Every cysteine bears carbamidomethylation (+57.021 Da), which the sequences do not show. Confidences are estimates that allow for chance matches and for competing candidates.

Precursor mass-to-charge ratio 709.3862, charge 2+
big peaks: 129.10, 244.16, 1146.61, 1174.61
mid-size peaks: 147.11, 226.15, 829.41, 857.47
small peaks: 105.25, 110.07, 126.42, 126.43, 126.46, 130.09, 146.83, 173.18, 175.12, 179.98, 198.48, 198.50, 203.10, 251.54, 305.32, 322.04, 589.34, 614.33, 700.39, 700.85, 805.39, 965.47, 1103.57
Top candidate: TTTTRPASISSAPK - 90%
PTMs: none
Formula: C59H104N18O22
Calculated mass: 1416.7573 Da
Precursor mass error: +0.4 ppm
Explained intensity: 80%
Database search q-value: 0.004
Protein's organism: Sordaria macrospora
Residues whose order the peaks leave open: T3-R5, P6-S11
Assigned peaks:
147.11	y1
244.16	y2
857.47	y9
203.10	b2
1103.57	b11
1174.61	b12
129.10	y1-18
130.09	y1-17
226.15	y2-18
1146.61	a12
700.39	prec-18^2+

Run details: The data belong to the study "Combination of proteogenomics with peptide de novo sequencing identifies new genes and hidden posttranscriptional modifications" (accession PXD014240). Sample organism: Sordaria macrospora. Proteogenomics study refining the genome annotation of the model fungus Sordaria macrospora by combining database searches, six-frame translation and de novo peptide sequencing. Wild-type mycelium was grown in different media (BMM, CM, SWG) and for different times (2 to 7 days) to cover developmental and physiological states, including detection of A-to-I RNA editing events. Experimental condition: strain: R19027 (wild type); genotype: wild type; genome: PRJNA391581; material: mycelium; time: 7 days; medium: BMM liquid medium; method: trypsin digestion, pH 8. Proteolysis: trypsin.